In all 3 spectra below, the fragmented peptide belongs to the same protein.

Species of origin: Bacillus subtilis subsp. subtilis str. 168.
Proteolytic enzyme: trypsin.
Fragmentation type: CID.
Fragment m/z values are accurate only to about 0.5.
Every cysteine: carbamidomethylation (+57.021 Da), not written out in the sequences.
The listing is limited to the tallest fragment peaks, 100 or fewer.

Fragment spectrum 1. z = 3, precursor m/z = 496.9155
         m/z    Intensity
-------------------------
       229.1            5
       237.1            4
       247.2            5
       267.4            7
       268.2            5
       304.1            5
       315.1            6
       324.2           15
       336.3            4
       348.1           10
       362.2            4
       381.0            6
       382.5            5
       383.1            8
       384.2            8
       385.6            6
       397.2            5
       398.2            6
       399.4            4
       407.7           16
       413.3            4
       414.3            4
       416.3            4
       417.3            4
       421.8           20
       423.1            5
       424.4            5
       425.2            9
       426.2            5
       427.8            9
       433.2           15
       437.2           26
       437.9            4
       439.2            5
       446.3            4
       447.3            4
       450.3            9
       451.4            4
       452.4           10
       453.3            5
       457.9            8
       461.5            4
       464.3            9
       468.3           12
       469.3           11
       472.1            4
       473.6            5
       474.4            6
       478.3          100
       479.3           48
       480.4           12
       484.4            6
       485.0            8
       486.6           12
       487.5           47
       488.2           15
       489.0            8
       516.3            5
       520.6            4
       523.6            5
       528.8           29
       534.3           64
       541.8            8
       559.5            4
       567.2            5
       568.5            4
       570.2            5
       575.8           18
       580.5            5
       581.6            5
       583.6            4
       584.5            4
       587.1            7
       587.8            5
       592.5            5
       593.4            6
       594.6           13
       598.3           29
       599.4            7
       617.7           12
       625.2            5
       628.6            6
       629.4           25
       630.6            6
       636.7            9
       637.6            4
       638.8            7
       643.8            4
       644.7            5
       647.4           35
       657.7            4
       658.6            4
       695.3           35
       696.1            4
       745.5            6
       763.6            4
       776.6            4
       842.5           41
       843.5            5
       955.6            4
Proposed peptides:
  VHVFDPFLTEER 99%
Ions assigned:
* 237.1 = b_2
* 304.1 = y_2
* 324.2 = y_5++
* 336.3 = b_3
* 348.1 = b_6++
* 421.8 = b_7++
* 433.2 = y_3
* 437.2 = y_7-H2O++
* 464.3 = y_11+++
* 478.3 = b_8++
* 516.3 = y_4-H2O
* 528.8 = b_9++
* 534.3 = y_4
* 598.3 = b_5
* 599.4 = b_5 iso1
* 629.4 = y_5-H2O
* 630.6 = y_5-H2O iso1
* 647.4 = y_5
* 695.3 = b_6 or y_11++
* 842.5 = b_7
* 843.5 = b_7 iso1
* 955.6 = b_8

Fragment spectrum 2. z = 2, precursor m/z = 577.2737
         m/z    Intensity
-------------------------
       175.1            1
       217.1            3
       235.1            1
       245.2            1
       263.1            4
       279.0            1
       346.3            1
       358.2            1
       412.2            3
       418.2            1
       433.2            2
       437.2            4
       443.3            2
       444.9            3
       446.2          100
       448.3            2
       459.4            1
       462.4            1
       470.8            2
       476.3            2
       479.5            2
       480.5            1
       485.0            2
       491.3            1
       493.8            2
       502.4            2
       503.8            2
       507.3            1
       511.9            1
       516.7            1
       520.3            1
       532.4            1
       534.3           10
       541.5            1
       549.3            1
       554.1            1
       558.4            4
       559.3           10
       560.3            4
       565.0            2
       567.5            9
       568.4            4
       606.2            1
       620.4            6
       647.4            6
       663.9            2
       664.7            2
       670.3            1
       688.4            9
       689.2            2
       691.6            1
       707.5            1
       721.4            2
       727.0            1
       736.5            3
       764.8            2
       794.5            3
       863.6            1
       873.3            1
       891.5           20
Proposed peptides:
  FDPFLTEER 99%
Ions assigned:
* 263.1 = b_2
* 446.2 = y_7++
* 503.8 = y_8++
* 534.3 = y_4
* 620.4 = b_5
* 647.4 = y_5
* 721.4 = b_6
* 794.5 = y_6
* 891.5 = y_7

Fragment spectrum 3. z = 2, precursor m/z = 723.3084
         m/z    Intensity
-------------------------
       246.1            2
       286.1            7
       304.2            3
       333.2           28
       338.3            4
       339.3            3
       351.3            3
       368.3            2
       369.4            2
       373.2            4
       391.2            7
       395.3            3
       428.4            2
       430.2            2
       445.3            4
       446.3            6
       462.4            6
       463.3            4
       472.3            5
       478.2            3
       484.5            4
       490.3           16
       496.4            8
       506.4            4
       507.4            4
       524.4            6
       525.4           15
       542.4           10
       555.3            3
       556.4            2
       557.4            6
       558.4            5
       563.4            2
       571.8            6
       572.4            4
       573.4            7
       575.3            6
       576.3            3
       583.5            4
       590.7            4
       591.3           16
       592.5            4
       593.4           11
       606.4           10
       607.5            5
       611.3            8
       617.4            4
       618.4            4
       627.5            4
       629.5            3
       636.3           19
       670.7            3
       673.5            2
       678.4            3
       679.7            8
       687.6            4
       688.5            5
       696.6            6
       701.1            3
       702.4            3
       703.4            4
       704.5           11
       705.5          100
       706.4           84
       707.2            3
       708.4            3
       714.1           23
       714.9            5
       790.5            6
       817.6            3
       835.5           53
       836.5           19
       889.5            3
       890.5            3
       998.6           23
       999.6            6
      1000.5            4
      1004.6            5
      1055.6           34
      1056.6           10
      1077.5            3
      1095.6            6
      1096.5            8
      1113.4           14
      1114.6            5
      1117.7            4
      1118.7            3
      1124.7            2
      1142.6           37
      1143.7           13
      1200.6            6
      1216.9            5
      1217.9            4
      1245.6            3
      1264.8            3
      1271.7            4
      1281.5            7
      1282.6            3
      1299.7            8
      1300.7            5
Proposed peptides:
  SSESGYDNCISVK 99%
Ions assigned:
* 286.1 = b_3-H2O
* 304.2 = b_3
* 333.2 = y_3
* 373.2 = b_4-H2O
* 391.2 = b_4
* 428.4 = y_4-H2O
* 430.2 = b_5-H2O
* 446.3 = y_4
* 593.4 = b_6-H2O
* 606.4 = y_5
* 607.5 = y_5 iso1
* 611.3 = b_6
* 636.3 = y_11++
* 703.4 = y_6-NH3
* 817.6 = y_7-H2O
* 835.5 = y_7
* 836.5 = y_7 iso1
* 998.6 = y_8
* 999.6 = y_8 iso1
* 1055.6 = y_9
* 1056.6 = y_9 iso1
* 1095.6 = b_10-H2O
* 1096.5 = b_10-NH3
* 1113.4 = b_10
* 1114.6 = b_10 iso1
* 1142.6 = y_10
* 1143.7 = y_10 iso1
* 1200.6 = b_11
* 1281.5 = b_12-H2O
* 1299.7 = b_12
* 1300.7 = b_12 iso1

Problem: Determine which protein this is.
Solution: D-3-phosphoglycerate dehydrogenase (serA, P35136).

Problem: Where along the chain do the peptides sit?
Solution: VHVFDPFLTEER (164-175), FDPFLTEER (167-175), SSESGYDNCISVK (402-414).

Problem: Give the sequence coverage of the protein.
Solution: 5% coverage, from 25 of 525 residues.